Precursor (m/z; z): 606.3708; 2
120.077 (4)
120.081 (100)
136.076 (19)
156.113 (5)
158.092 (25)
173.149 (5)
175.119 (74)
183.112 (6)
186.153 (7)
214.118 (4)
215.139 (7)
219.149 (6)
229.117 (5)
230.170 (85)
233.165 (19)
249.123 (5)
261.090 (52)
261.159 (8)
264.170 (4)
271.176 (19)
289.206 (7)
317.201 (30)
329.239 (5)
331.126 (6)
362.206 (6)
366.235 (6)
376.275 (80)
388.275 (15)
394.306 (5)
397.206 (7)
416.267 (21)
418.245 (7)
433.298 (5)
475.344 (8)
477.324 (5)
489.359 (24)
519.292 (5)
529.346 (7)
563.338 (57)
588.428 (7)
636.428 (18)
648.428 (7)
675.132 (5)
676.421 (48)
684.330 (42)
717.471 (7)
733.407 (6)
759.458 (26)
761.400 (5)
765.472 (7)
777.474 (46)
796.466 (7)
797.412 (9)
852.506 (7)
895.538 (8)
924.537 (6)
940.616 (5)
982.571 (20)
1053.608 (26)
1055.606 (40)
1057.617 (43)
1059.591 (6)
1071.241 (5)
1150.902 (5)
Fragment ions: {"y1": 175.119, "y6": 796.466, "y7": 895.538, "b1": 317.201, "b2": 416.267, "b3": 563.338, "b4": 676.421, "b5": 777.474, "b6": 924.537, "y1-NH3": 158.092, "y2-NH3": 271.176, "y3-NH3": 418.245, "y4-NH3": 519.292, "b5-H2O": 759.458, "a1": 289.206, "a2": 388.275, "a4": 648.428, "int(LT)": 215.139, "int(FL-CO)": 233.165, "int(TF)": 249.123, "int(FL)": 261.159, "int(FLT)": 362.206, "immonium F": 120.081, "tag ion": 230.170}
Possible sequences: {"[+229.1629]-SVFLTFLR": "99%"}
Modified residues: a TMT 6/10/11-plex tag on the N-terminus
Monoisotopic mass: 1210.7277 Da
Intensity explained: 54%
Backbone bonds with an ion: 7 of 7
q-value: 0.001
Species: Homo sapiens
Order not shown by the fragments: none

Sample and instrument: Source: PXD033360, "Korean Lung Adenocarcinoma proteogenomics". Taxon: Homo sapiens. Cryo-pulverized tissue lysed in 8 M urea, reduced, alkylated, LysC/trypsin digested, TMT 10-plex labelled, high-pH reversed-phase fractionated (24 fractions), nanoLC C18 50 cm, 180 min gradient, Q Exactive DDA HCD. Sample details: material: lung tissue; clinical group: never-smoker lung adenocarcinoma without EGFR or ALK alteration; extract: tryptic peptides, high-pH reversed-phase fraction, global proteome; fraction: 12. Proteolysis: trypsin. Measured on Q Exactive (HCD).